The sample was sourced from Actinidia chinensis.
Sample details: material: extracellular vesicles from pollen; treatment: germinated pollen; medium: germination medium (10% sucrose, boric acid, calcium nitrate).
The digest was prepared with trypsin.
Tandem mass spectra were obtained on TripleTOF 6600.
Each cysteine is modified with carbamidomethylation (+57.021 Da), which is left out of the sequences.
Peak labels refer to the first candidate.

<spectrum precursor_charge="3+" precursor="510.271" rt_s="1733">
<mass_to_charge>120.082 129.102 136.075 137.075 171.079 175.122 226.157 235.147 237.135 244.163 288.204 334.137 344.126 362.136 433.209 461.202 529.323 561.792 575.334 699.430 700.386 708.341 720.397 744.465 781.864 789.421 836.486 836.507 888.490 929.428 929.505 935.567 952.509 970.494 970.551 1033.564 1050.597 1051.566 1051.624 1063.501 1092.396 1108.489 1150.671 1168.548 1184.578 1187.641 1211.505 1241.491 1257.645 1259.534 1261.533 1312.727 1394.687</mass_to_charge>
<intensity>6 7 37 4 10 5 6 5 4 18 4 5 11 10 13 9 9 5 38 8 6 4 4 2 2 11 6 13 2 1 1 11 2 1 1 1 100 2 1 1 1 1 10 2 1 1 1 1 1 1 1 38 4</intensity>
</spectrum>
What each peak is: y2 +PK at 244.163, y7 at 699.430, y8 +H at 836.507, y9 +V at 935.567, y10 +D at 1050.597, y11^2 +V at 575.334, y12 +Y at 1312.727, y13^2 +S at 700.386, y1-18 at 129.102, y2-18 at 226.157, y10-17 at 1033.564, b3-18 at 362.136, b4-18 at 461.202, b11-18 at 1168.548, internal VH at 237.135, imm Y at 136.075
Best hit: ESYVDVHGIVSVPK (prob. 99%)
Modified residues: none
Formula: C69H109N17O22
Cleavages seen: 8 of 13
Measured neutral mass: 1527.791 Da
Residues whose order the peaks leave open: G8-V12, P13-K14